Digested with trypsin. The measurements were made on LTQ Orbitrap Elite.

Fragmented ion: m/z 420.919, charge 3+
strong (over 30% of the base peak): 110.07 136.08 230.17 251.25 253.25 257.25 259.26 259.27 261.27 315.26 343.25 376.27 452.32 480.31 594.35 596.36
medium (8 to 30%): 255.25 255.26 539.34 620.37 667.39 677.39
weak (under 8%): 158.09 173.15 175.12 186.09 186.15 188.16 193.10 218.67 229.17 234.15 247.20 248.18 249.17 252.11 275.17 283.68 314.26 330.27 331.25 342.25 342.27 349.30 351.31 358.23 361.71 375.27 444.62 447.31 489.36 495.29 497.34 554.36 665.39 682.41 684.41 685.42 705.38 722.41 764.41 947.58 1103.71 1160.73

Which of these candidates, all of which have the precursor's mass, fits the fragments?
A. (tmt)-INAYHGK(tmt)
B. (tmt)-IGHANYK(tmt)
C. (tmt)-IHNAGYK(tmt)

C - (tmt)-IHNAGYK(tmt). Matched b and y ions per candidate: 2 for A, 5 for B and 10 for C.

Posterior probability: 99%
What each peak is: 110.07 [immonium H] | 136.08 [immonium Y] | 158.09 [int. NA-CO] | 186.09 [int. NA] | 230.17 [tag ion] | 252.11 [int. HN] | 315.26 [a1] | 343.25 [b1] | 361.71 [b5 2+] | 376.27 [y1] | 452.32 [a2] | 480.31 [b2] | 539.34 [y2] | 594.35 [b3] | 596.36 [y3] | 665.39 [b4] | 667.39 [y4] | 705.38 [b5-NH3] | 722.41 [b5] | 764.41 [y5-NH3]